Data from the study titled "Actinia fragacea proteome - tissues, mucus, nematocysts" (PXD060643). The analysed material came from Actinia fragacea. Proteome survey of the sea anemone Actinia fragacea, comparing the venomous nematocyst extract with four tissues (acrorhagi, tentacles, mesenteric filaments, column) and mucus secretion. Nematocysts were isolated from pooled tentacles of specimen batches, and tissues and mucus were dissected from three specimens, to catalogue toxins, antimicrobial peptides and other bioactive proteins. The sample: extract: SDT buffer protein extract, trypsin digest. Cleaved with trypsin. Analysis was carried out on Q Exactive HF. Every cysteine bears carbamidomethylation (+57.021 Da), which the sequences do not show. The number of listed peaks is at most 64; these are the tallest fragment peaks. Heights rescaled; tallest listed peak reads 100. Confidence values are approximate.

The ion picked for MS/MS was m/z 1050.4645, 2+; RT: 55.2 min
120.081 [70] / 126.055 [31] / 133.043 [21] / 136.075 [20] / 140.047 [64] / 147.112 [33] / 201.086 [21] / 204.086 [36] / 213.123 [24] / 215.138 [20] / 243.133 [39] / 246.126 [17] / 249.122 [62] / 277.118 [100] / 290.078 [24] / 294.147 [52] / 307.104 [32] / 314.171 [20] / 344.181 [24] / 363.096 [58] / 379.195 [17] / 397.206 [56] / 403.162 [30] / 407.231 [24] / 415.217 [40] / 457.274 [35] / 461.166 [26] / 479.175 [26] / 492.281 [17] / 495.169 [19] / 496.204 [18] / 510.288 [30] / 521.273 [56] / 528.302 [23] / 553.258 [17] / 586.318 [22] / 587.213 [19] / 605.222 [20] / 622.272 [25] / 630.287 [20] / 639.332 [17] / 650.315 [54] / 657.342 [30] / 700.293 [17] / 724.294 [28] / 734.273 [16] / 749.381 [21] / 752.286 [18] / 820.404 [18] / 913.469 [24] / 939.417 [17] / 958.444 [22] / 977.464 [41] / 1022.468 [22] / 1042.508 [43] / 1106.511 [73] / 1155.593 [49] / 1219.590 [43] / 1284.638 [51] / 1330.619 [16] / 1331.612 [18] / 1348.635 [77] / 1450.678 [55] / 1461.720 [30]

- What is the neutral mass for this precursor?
  The value is 2098.914 Da, the product of (m/z − 1.00728) and 2.

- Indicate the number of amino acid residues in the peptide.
  The peptide has 17 residues.

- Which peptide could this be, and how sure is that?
  FESDCIELENNVENLM(ox)K
Confidence: firm, 99%
Could also be: none

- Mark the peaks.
  120.081: F immonium, 133.043: C(cam) immonium, 147.112: y1, 215.138: int(IE-CO), 243.133: int(IE), 249.122: a2, 277.118: b2, 294.147: y2, 363.096: int(SDC), 403.162: int(CIE), 407.231: y3, 457.274: y4-CH4SO, 461.166: b4-H2O, 479.175: b4, 521.273: y4, 586.318: y5-CH4SO, 650.315: y5, 724.294: a6, 734.273: b6-H2O, 749.381: y6, 752.286: b6, 913.469: y8-CH4SO, 977.464: y8, 1042.508: y9-CH4SO, 1106.511: y9, 1155.593: y10-CH4SO, 1219.590: y10, 1284.638: y11-CH4SO, 1330.619: y11-H2O, 1331.612: y11-NH3, 1348.635: y11, 1461.720: y12

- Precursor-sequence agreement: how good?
  The deviation from the calculated m/z of 1050.4666 is -2.0 ppm.